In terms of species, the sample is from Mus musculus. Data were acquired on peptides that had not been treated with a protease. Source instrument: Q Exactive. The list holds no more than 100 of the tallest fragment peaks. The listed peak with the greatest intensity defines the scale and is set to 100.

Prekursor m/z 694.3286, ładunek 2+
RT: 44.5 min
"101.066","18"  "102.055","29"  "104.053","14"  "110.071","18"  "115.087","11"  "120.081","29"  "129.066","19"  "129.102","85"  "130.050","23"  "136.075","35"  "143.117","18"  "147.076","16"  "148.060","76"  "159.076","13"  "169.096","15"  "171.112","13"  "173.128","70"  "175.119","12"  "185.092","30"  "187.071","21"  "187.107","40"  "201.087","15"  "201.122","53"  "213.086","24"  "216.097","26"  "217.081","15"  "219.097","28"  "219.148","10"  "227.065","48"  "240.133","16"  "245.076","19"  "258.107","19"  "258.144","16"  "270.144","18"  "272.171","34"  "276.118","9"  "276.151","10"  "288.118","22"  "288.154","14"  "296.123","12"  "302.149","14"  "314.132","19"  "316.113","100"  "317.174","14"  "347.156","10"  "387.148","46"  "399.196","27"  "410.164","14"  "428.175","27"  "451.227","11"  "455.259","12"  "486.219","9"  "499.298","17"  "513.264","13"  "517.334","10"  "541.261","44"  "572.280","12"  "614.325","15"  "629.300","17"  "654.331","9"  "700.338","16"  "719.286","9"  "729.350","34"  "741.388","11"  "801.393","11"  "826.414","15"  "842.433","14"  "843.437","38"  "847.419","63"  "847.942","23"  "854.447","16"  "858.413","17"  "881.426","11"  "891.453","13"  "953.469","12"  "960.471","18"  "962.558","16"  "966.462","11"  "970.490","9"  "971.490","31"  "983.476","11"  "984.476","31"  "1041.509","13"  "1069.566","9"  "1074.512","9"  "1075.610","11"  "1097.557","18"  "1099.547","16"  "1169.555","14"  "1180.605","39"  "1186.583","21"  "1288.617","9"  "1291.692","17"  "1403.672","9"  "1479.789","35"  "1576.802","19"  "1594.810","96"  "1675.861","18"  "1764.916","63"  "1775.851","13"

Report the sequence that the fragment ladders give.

A neutral mass of 1386.643 Da follows from the precursor at m/z 694.3286 with charge 2+.

y fragments, read from the C-terminus, starting with one water and one proton (19.018):
y1 148.060: +129.042 = E
y2 219.097: +71.037 = A
y3 276.118: +57.021 = G
y4 347.156: +71.038 = A
y? 719.286: +372.130 = a gap (residues unknown)
y? 960.471: +241.185 = possibly K + L/I (order not shown)
y? 1074.512: +114.041 = N
Last y ion to MH+: 313.14 = a gap (residues unknown)

b series, read from the N-terminus, beginning at a proton (1.007):
b2 213.086: +212.079 = possibly D + P (order not shown)
b3 314.132: +101.046 = T
b4 428.175: +114.043 = N
b5 541.261: +113.086 = L/I
b? 1041.509: +500.248 = a gap (residues unknown)
b? 1169.555: +128.046 = possibly Q, or A + G (order not shown)
Taking water and the last b ion from MH+ leaves 200.08 = possibly A + E (order not shown)

Joining the ladders at b 541.261 and y 719.286: 128.11 = K

These steps get as far as [212.079]TNLK[372.130]AGAE, leaving the gaps open. Mass does not tell L from I, so L stands for either.

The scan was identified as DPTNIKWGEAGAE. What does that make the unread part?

212.079 = DP (calculated 212.080)
372.130 = WGE (calculated 372.143)
Peptide mass: 1386.642 Da (calculated).

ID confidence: 0.95
Identified fragments: y1 148.060, b5 541.261, a2 185.092, imm E 102.055, y2 219.097, b4 428.175, b2 213.086, y1-H2O 130.050, y3-H2O 258.107, b3 314.132, y9 960.471, y2-H2O 201.087, b4-H2O 410.164, b11 1169.555, b9 1041.509, a5 513.264, b3-H2O 296.123, y4 347.156, y10 1074.512, y7 719.286, y3 276.118